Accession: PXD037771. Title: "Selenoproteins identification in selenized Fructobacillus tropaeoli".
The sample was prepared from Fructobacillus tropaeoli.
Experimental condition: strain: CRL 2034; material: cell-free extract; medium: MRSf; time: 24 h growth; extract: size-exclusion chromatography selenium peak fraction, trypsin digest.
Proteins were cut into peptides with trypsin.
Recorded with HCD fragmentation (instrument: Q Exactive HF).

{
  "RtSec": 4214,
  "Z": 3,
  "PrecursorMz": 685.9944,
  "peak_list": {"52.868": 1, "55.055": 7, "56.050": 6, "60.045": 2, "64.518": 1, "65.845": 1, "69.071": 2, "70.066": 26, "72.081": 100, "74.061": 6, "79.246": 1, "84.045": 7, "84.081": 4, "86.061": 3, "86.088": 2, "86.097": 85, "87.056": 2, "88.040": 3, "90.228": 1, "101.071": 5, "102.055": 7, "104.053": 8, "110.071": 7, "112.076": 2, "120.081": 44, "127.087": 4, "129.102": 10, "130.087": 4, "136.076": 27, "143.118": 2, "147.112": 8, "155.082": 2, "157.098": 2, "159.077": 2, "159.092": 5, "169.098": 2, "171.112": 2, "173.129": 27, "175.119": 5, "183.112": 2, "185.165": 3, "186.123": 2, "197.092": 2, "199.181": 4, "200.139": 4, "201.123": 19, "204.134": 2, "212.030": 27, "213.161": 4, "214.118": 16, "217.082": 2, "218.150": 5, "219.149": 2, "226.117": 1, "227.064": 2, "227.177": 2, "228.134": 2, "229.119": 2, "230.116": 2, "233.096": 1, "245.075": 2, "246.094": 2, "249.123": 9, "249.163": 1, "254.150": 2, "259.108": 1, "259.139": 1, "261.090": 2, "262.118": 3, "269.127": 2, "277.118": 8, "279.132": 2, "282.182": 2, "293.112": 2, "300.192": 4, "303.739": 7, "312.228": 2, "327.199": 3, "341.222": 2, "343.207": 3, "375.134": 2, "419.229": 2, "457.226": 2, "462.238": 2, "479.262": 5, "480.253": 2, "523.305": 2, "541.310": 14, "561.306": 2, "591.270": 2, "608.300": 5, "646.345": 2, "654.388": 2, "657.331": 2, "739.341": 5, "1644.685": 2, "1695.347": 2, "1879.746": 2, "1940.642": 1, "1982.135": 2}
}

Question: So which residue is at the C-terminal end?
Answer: That is lysine (K).

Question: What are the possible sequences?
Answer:
- TVVWNGPMGVFEMENFAK 99%

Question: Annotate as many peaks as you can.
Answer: 147.112 y1+; 74.061 y1++; 218.150 y2+; 183.112 y3++; 479.262 y4+; 608.300 y5+; 739.341 y6+; 201.123 b2+; 300.192 b3+; 657.331 b6+; 129.102 y1-H2O+; 130.087 y1-NH3+; 200.139 y2-H2O+; 462.238 y4-NH3+; 591.270 y5-NH3+; 282.182 b3-H2O+; 173.129 a2+; 127.087 internal GP-CO; 155.082 internal GP; 157.098 internal GV; 233.096 internal EM-CO; 249.123 internal FE-CO; 259.108 internal FE-H2O; 261.090 internal EM; 262.118 internal NF; 277.118 internal FE; 375.134 internal MEN; 70.066 imm. P; 72.081 imm. V; 84.045 imm. E-H2O; 84.081 imm. K-NH3; 87.056 imm. N; 102.055 imm. E; 104.053 imm. M; 120.081 imm. F; 159.092 imm. W

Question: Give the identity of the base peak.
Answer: It is imm. V at m/z 72.081: the immonium ion of valine.

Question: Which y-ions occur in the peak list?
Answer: y1, y2, y3, y4, y5 and y6.

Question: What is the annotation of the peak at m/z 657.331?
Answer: m/z: 657.331 | Ion: b6+ | Description: the first 6 residues (TVVWNG), charge 1+

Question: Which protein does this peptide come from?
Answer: Phosphoglycerate kinase (pgk, A0A3F3H4C0), residues 321 to 338.